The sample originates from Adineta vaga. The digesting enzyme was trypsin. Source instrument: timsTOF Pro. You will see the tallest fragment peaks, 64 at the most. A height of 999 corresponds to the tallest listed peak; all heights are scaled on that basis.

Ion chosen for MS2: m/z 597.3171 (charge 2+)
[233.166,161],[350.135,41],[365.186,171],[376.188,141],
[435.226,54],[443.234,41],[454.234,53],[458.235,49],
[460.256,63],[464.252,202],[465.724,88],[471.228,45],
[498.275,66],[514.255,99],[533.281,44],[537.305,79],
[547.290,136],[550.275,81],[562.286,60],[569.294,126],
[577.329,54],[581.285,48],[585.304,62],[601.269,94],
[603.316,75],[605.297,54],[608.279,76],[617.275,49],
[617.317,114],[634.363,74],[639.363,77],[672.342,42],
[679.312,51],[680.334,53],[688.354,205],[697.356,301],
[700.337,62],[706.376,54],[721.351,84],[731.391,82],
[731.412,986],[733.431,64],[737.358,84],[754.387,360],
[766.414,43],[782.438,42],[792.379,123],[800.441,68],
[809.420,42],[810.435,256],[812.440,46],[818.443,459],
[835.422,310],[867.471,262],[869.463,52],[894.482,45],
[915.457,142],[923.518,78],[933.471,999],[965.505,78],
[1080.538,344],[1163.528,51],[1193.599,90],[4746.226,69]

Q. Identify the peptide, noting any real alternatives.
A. LFDSPGIVMSK (confident, 99%)

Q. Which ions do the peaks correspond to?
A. {"y3": 365.19, "y4": 464.25, "y6": 634.36, "y7": 731.41, "y8": 818.44, "y9": 933.47, "y10": 1080.54, "b3": 376.19, "y8-H2O": 800.44, "y9-H2O": 915.46, "y9-H2O++": 458.24, "a2": 233.17, "FDS internal": 350.14, "PGIVM internal": 498.28, "PGIVMS internal": 585.30}
Probable second peptide in the scan: DLKPENILLDAQGHVK (3+, m/z 597.33): b6 697.36, y7 754.39, b7 810.44, y8 867.47, b8 923.52